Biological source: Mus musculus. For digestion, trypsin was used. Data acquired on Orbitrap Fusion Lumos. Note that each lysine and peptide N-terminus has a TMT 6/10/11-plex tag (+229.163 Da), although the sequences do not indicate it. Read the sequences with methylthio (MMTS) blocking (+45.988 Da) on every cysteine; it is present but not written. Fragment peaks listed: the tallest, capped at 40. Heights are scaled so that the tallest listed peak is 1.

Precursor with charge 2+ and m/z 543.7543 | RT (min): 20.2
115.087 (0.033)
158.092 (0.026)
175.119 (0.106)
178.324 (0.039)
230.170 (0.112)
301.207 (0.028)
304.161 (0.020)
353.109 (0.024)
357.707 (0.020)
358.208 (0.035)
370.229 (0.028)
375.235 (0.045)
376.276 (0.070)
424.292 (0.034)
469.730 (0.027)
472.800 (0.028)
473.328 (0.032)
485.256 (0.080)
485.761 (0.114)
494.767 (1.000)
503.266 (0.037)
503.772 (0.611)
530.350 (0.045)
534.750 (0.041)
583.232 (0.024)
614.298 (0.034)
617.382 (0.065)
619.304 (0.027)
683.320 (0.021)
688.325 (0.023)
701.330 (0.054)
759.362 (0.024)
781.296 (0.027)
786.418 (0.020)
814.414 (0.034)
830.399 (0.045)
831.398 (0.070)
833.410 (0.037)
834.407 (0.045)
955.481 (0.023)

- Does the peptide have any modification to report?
  Yes, it bears phosphorylation on S2.

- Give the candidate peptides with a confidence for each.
    AS[Phospho]DESLR, probability 0.98

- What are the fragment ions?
  158.092 [y(1)-NH3]; 175.119 [y(1)]; 230.170 [cleaved tag]; 301.207 [b(1)]; 358.208 [y(3)-NH3]; 370.229 [b(2)-H3PO4]; 375.235 [y(3)]; 485.256 [b(3)-H3PO4]; 494.767 [parent-H3PO4(2+)]; 534.750 [parent-H2O(2+)]; 583.232 [b(3)]; 614.298 [b(4)-H3PO4]; 619.304 [y(5)]; 688.325 [y(6)-H3PO4]; 701.330 [b(5)-H3PO4]; 781.296 [b(5)-H2O]; 814.414 [b(6)-H3PO4]